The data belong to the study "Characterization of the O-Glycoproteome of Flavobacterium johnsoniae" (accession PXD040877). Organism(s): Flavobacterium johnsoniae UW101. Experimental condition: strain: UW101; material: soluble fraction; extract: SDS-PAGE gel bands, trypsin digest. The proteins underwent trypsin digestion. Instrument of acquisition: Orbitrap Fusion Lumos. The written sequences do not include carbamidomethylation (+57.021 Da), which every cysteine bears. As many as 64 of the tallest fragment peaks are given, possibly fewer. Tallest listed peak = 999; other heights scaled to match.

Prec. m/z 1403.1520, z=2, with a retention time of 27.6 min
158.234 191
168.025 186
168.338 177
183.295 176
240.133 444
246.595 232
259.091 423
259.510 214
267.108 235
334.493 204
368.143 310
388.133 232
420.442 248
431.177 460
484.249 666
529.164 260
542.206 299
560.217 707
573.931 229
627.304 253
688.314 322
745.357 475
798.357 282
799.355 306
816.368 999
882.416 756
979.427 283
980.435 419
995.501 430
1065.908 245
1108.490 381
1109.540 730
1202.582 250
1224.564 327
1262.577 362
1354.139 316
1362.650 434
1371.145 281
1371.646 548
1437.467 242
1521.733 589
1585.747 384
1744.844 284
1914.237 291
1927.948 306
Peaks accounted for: EE internal = 259.091; HE internal = 267.108; EEE internal = 388.133; b4 = 431.177; y4 = 484.249; b5-H2O = 542.206; b5 = 560.217; b6 = 688.314; y6 = 745.357; b7-H2O = 798.357; b7-NH3 = 799.355; b7 = 816.368; y7 = 882.416; b8 = 979.427; y8 = 995.501; y9 = 1109.540; y10 = 1224.564; precursor-CH4SO++ = 1371.145; precursor-CH4SO++ isotope = 1371.646; y13-CH4SO = 1521.733; y13 = 1585.747
Interpretation: ATEEEKQYQITM(+15.99)LDNLHNFHEAK
Chance of being right: 99%
Close rivals: none in contention
Formula: C121H185N33O42S; Theoretical neutral mass: 2804.3076 Da; Mass error: -6.5 ppm; Explained intensity: 59%; Cleavages seen: 12 of 22; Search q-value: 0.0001; Protein match: Fused isobutyryl-CoA mutase (icmF, A5FHG1); Neutral mass: 2804.289 Da